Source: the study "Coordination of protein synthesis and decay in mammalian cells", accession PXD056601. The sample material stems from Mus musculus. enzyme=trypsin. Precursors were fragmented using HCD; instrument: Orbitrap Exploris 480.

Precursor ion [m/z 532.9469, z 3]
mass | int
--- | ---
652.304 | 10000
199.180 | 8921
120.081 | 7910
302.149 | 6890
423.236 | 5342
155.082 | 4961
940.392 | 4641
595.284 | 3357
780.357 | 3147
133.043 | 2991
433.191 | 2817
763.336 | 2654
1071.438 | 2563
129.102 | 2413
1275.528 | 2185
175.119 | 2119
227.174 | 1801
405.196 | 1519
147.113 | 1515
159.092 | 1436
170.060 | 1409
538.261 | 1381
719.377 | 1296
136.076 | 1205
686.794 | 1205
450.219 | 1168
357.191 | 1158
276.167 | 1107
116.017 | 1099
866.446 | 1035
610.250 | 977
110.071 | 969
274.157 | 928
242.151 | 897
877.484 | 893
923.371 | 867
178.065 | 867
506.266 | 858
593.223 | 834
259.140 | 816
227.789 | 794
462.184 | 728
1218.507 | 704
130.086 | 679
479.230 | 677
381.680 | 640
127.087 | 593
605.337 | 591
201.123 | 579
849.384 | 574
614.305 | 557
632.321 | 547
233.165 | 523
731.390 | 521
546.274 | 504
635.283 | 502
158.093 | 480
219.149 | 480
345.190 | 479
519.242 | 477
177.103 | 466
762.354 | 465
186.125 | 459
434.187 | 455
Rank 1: DKTLSSVFNVEMVK
Estimated probability: 0.90
PTMs: none | Monoisotopic mass: 1595.8229 Da | Share of listed intensity explained: 17% | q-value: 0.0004 | Protein: ATP synthase mitochondrial F1 complex assembly factor 1 (Atpaf1, Q811I0) | Organism: Mus musculus | Measured neutral mass: 1595.819 Da | Residues the ladder does not order: D1-S6, E11-V13
What each peak is:
- y1, 147.11
- y4, 506.27
- y5, 605.34
- y6, 719.38
- y7, 866.45
- b6, 632.32
- b7, 731.39
- y1-H2O, 129.10
- y1-NH3, 130.09
- b6-H2O, 614.31
- b7-H2O^2+, 357.19
- F immonium, 120.08
Further peaks fit a co-eluting peptide: IIPGFMC(cam)QGGDFTR [z=3] - y1 175.12, b2 227.17, y2 276.17, y3 423.24, y4 538.26, y5 595.28, y6 652.30, y8 940.39, y9 1071.44, y10 1218.51, y11 1275.53